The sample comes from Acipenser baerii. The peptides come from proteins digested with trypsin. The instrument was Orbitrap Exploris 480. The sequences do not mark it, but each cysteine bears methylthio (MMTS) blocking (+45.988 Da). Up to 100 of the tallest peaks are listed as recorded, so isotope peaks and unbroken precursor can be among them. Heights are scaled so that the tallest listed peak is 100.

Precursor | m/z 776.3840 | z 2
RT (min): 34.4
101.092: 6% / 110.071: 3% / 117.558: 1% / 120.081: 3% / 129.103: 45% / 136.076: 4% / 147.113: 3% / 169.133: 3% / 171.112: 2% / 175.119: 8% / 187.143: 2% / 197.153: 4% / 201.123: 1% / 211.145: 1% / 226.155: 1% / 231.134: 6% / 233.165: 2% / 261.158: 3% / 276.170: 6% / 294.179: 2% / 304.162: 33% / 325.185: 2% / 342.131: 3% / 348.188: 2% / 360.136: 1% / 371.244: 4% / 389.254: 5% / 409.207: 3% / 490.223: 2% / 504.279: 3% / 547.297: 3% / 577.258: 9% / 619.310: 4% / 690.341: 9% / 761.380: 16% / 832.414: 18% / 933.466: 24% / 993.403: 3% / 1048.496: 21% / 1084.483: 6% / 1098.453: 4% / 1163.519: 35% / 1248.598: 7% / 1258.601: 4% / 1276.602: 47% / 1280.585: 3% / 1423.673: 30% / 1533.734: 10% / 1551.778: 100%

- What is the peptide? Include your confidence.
  KFLDDTAALSADER (99%)

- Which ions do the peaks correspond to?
  175.119 = y1 | 304.162 = y2 | 490.223 = y4 | 577.258 = y5 | 690.341 = y6 | 761.380 = y7 | 832.414 = y8 | 933.466 = y9 | 1048.496 = y10 | 1163.519 = y11 | 1276.602 = y12 | 1423.673 = y13 | 276.170 = b2 | 389.254 = b3 | 504.279 = b4 | 619.310 = b5 | 1248.598 = b12 | 1258.601 = y12-H2O | 371.244 = b3-H2O | 201.123 = internal LS | 233.165 = internal FL-CO | 261.158 = internal FL | 120.081 = Imm-F

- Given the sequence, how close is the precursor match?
  From the calculated m/z, 776.3861, an error of -2.7 ppm follows.

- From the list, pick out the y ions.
  y1, y2, y4, y5, y6, y7, y8, y9, y10, y11, y12 and y13.

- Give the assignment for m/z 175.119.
  m/z 175.119 corresponds to y1, i.e. the last residue (R), charge 1+.